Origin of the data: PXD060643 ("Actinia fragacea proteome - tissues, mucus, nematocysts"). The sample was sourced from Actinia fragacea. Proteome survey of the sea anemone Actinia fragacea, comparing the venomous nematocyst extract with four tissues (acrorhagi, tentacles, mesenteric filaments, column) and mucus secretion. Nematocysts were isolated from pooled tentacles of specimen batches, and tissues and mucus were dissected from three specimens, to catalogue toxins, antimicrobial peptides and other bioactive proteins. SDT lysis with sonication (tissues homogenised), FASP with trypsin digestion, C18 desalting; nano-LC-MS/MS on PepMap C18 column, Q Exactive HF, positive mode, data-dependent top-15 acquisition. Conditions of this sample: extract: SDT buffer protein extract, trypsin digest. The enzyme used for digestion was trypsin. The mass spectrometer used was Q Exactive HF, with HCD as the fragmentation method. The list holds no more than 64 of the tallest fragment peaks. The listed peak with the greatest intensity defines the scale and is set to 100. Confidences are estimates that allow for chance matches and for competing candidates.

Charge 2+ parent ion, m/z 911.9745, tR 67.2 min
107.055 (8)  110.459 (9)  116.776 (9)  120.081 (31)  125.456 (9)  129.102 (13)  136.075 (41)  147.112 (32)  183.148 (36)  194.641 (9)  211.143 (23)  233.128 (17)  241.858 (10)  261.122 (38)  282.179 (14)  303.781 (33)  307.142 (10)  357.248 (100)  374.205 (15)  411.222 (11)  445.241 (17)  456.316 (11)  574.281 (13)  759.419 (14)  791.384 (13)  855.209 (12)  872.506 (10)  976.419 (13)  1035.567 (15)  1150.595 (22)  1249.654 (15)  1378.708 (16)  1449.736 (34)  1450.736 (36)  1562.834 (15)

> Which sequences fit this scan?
{"YPIAEVDYLSSEVPIK": 0.99}

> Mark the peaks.
147.112 (y1), 357.248 (y3), 456.316 (y4), 759.419 (y7), 872.506 (y8), 1035.567 (y9), 1150.595 (y10), 1249.654 (y11), 1378.708 (y12), 1449.736 (y13), 1562.834 (y14), 261.122 (b2), 374.205 (b3), 445.241 (b4), 574.281 (b5), 129.102 (y1-H2O), 233.128 (a2), 183.148 (int PI-CO), 211.143 (int PI), 282.179 (int PIA), 411.222 (int PIAE), 136.075 (immonium Y), 1450.736 (y13 M+1)